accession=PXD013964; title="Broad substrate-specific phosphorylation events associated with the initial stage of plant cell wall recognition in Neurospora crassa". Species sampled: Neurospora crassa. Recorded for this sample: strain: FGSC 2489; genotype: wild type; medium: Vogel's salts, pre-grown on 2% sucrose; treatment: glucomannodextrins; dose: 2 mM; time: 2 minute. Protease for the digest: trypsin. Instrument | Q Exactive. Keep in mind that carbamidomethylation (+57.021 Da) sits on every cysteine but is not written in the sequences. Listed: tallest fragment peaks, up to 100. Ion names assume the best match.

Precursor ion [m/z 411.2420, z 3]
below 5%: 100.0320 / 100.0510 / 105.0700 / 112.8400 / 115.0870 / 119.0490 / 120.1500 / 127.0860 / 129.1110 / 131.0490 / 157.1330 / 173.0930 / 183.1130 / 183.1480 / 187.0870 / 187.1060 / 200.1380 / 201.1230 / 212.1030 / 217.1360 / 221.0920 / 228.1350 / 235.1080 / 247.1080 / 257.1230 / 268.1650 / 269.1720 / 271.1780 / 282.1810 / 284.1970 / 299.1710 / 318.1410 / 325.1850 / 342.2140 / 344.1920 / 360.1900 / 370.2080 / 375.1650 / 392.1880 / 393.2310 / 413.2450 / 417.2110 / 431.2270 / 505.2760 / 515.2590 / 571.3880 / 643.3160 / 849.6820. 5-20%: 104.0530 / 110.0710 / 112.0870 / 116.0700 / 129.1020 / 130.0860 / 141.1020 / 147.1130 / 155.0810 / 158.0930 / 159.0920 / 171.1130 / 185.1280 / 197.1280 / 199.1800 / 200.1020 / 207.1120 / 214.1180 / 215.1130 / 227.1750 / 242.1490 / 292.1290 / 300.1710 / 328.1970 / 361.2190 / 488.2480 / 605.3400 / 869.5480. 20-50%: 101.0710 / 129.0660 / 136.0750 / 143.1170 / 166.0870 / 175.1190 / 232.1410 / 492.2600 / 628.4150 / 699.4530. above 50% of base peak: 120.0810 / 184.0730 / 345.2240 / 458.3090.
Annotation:
m/z 175.1190: y1 +R
m/z 232.1410: y2 +G
m/z 345.2240: y3 +L
m/z 458.3090: y4 +I
m/z 571.3880: y5 +L
m/z 628.4150: y6 +G
m/z 699.4530: y7 +A
m/z 869.5480: y9 +GL
m/z 129.0660: b2 +GA
m/z 200.1020: b3 +A
m/z 158.0930: y1-NH3
m/z 215.1130: y2-NH3
m/z 328.1970: y3-NH3
m/z 515.2590: b6-H2O
m/z 643.3160: b8-H2O
m/z 101.0710: a2
m/z 143.1170: int GL-CO
m/z 157.1330: int LA-CO
m/z 171.1130: int GL
m/z 185.1280: int LA
m/z 199.1800: int LI-CO
m/z 207.1120: int AY-CO
m/z 221.0920: int YG
m/z 227.1750: int LI
m/z 235.1080: int AY
m/z 242.1490: int GLA
m/z 284.1970: int GLI
m/z 292.1290: int AYG
m/z 299.1710: int GLAG
m/z 112.0870: imm R-NH3
m/z 136.0750: imm Y
Sequences that fit: {"GAAYGLAGLILGR": "99%"}
Modifications: none; Monoisotopic mass: 1230.7085 Da; Precursor error: -3.5 ppm; Share of listed intensity explained: 58%; Bond coverage: 10 of 12; From protein: eIF-2-alpha kinase activator GCN1 (NCU05803, Q7S5P0); Organism: Neurospora crassa; Observed mass: 1230.704 Da